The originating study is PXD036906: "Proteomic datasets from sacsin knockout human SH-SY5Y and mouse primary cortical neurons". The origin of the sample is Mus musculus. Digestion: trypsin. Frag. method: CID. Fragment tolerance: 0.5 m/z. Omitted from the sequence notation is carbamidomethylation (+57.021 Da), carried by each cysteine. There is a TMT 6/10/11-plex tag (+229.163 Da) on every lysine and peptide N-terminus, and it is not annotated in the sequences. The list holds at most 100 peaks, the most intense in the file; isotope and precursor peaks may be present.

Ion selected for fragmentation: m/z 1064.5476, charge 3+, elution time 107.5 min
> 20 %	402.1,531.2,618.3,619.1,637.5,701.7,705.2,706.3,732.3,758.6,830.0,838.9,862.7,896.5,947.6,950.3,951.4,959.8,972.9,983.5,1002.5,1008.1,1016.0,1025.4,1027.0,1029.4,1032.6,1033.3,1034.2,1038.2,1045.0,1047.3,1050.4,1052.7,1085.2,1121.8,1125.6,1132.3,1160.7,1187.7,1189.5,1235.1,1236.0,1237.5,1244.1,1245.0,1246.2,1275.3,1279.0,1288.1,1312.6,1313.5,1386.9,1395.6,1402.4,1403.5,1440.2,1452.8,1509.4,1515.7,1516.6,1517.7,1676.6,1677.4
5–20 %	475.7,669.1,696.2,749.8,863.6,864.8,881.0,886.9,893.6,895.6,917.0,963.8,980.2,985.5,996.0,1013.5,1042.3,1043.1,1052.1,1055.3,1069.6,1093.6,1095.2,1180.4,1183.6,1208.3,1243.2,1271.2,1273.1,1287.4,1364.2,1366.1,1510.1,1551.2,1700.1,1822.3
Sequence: IFQNMSPLLELPSSCLANELSSENLR
Match confidence: 0.99
Molecular formula: C135[13C]4H228N35[15N]O45S2 | Error: +0.1 ppm | Matched intensity: 40% | Bond coverage: 14 of 25 | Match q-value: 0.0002 | Species: Mus musculus | Measured neutral mass: 3190.621 Da
Peak assignments: y3 at 402.1, y4 at 531.2, y5 or b3 at 618.3, y6 at 705.2, y6 13C at 706.3, b4 at 732.3, y15²⁺ at 838.9, y16²⁺ at 895.6, b6 at 950.3, y17²⁺ at 959.8, b7-H2O at 1029.4, b7 at 1047.3, y20²⁺ at 1121.8, y10 at 1132.3, b8 at 1160.7, b19²⁺ at 1187.7, b20-H2O²⁺ at 1235.1, b20²⁺ at 1244.1, y23²⁺ or b21²⁺ at 1287.4, b23-H2O²⁺ at 1386.9, b23²⁺ at 1395.6, b24²⁺ at 1452.8, b25²⁺ at 1509.4, b11 at 1515.7, b11 13C at 1516.6, y15 at 1676.6